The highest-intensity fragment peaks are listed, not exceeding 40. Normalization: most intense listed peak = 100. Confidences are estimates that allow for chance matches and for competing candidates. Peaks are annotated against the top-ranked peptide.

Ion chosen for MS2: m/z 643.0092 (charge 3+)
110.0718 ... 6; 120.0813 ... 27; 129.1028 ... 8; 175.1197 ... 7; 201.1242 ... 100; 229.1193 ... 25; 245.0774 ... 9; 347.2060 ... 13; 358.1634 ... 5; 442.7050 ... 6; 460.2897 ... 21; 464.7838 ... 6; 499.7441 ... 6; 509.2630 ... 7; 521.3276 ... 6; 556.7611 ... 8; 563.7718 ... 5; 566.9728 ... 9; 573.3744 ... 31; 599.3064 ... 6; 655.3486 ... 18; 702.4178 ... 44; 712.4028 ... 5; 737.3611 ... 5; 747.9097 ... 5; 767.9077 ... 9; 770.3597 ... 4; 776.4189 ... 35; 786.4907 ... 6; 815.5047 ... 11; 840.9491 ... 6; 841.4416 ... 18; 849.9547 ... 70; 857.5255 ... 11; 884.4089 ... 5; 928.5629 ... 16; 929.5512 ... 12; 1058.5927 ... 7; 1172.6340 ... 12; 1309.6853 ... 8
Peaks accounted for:
ion	m/z
a2	201.1242
y15^2	849.9547
y6	702.4178
y14^2	776.4189
y5	573.3744
F immonium	120.0813
b2	229.1193
y4	460.2897
y15-17^2	841.4416
y11^2	655.3486
y3	347.2060
y8	929.5512
y10	1172.6340
y7	815.5047
y15^3	566.9728
y14-17^2	767.9077
b10^2	556.7611
y11	1309.6853
y9	1058.5927
y1	175.1197
b9^2	499.7441
H immonium	110.0718
y15-18^2	840.9491
y13^2	747.9097
Candidate: DIFGGKHNENIELLATR
Match confidence: near certain
Competing matches: nothing close
Modifications: none
Molecular formula: C84H135N25O27
Theoretical neutral mass: 1925.9959 Da
Intensity explained: 82%
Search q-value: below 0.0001
Source protein: Acetyl-coenzyme A carboxylase carboxyl transferase subunits beta/alpha (DVU_2225, Q729X2)
Protein positions: 19-35
Protein's organism: Nitratidesulfovibrio vulgaris

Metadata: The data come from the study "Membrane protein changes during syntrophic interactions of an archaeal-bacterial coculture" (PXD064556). The study's record names Nitratidesulfovibrio vulgaris str. Hildenborough and Methanococcus maripaludis S2. Experimental condition: material: whole cells; medium: CCMA medium, anaerobic, 37 °C; time: stationary phase. The protease here was trypsin. Instrument = Orbitrap Exploris 480; fragmentation = HCD.